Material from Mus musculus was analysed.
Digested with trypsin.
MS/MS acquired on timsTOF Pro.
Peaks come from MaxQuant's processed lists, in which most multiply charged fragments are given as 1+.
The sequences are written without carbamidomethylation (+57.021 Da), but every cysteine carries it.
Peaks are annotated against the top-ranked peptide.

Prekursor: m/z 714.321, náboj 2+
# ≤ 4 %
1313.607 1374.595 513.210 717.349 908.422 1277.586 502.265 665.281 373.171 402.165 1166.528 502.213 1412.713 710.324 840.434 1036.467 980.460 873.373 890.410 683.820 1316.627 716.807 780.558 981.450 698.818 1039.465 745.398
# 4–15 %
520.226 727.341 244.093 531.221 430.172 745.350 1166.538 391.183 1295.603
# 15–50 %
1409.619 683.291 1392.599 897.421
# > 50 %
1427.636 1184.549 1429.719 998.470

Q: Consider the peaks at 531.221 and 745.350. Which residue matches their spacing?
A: That is a gap of 214.129, so it matches lysine (K) with hydroxyisobutyrylation (residue mass 214.132).

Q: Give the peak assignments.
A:
- 391.183: y3+ +EDK
- 520.226: y4+ +E
- 683.291: y5+ +Y
- 897.421: y6+ +K(+86.04)
- 998.470: y7+ +T
- 1184.549: y8+ +W
- 244.093: b2+ +DQ
- 430.172: b3+ +W
- 531.221: b4+ +T
- 745.350: b5+ +K(+86.04)
- 908.422: b6+ +Y
- 373.171: y3-H2O+
- 502.213: y4-H2O+
- 665.281: y5-H2O+
- 980.460: y7-H2O+
- 981.450: y7-NH3+
- 1166.538: y8-H2O+
- 513.210: b4-H2O+
- 727.341: b5-H2O+
- 890.410: b6-H2O+
- 1427.636: parent+
- 502.265: int. WTK(+86.04)

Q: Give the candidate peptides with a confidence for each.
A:
- DQWTK(+86.04)YEEDK [90%]

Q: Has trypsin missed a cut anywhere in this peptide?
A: No, none.